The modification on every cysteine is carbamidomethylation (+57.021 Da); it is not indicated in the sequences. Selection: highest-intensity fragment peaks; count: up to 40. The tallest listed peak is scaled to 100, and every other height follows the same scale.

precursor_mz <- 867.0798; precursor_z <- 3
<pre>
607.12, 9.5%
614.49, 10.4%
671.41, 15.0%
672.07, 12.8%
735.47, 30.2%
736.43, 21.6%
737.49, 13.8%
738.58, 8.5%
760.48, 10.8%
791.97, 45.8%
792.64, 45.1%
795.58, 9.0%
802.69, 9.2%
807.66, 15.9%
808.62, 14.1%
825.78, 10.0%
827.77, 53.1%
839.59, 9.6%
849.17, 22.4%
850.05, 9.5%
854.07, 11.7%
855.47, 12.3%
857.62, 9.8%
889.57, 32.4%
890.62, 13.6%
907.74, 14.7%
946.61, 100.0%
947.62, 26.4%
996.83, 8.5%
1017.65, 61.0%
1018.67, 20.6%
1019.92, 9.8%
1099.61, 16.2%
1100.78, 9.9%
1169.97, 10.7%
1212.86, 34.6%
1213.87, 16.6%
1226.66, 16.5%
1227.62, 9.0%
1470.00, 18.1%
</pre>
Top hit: TAGADVVGGEELIEQIAGGFM[Oxidation]EFDK
Conf.: 90%
Not ruled out: none found
PTMs: oxidation on M21
Precursor error: +0.6 ppm
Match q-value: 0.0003
Explained peaks:
<pre>
607.12, 9.5% b13^2+
614.49, 10.4% b7
671.41, 15.0% b8 or b14^2+
672.07, 12.8% none
735.47, 30.2% b15^2+
736.43, 21.6% none
737.49, 13.8% none
738.58, 8.5% none
760.48, 10.8% none
791.97, 45.8% b16^2+
792.64, 45.1% none
795.58, 9.0% none
802.69, 9.2% none
807.66, 15.9% y14^2+
808.62, 14.1% none
825.78, 10.0% none
827.77, 53.1% b17^2+
839.59, 9.6% b10-H2O
849.17, 22.4% none
850.05, 9.5% none
854.07, 11.7% none
855.47, 12.3% none
857.62, 9.8% b10
889.57, 32.4% y7
890.62, 13.6% y7 iso1
907.74, 14.7% none
946.61, 100.0% y8
947.62, 26.4% y8 iso1
996.83, 8.5% none
1017.65, 61.0% y9
1018.67, 20.6% y9 iso1
1019.92, 9.8% none
1099.61, 16.2% b12
1100.78, 9.9% b12 iso1
1169.97, 10.7% b23^2+
1212.86, 34.6% b13
1213.87, 16.6% b13 iso1
1226.66, 16.5% none
1227.62, 9.0% none
1470.00, 18.1% b15
</pre>

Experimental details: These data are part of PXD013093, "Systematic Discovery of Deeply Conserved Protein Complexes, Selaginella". Biological source: Selaginella moellendorffii. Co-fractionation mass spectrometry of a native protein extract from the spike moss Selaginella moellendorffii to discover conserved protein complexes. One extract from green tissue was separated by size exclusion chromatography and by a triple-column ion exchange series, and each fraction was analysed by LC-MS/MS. Sample details: run type: fraction series; material: green tissue; extract: native protein extract, size exclusion chromatography; fraction: SEC fraction 30. Cleaved with trypsin. Instrument = Orbitrap Fusion Lumos. The fragment scans are low resolution (about ±0.5 m/z).